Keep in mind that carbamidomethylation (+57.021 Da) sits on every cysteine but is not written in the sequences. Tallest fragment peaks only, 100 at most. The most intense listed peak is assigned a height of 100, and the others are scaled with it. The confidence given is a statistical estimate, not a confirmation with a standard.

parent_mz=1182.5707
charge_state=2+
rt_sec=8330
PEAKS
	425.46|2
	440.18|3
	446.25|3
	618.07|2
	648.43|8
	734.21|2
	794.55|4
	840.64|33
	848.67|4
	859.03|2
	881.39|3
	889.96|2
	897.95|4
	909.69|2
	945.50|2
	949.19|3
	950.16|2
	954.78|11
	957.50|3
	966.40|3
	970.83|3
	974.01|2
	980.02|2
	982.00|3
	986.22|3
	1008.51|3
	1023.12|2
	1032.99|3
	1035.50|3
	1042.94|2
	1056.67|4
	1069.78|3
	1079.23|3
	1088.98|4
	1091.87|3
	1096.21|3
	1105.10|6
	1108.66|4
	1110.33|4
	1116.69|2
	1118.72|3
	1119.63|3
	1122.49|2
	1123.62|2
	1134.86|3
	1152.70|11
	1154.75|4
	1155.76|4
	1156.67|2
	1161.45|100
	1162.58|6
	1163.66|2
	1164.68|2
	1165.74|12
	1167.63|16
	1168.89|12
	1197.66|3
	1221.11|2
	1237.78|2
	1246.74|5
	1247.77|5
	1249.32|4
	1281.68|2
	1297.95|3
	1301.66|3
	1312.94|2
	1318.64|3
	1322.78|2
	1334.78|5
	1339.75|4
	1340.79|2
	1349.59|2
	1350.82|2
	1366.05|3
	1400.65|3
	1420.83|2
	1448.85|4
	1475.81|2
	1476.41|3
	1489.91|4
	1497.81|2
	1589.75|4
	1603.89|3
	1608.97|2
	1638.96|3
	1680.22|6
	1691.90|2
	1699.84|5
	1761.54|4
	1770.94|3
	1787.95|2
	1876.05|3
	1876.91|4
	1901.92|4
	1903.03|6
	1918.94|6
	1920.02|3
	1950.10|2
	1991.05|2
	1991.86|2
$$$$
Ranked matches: {"[Carbamyl]-IANDIDAIRGDYENLSDDALK": "75%", "none of these": "25%"}
Observed mass: 2363.127 Da
Identified fragments: y15(2+) (840.64), y10 (1167.63), y17(2+) (954.78), y6 (648.43), b17 (1918.94), b15-NH3 (1699.84), b17-NH3 (1901.92), b13 (1489.91), y12 (1339.75), b9-NH3 (1008.51), y4 (446.25), b14 (1603.89), b17 13C (1920.02), b11 (1197.66), b4-NH3 (440.18), y14 (1608.97), y12 13C (1340.79)

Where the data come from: Sampled organism(s): Bacillus subtilis subsp. subtilis str. 168. Sample details: strain: 168 trp+; material: cells; extract: Lys-C digest; method: LTQ Orbitrap Elite, CID. The peptide ions were fragmented by CID. Fragment tolerance: 0.5 m/z.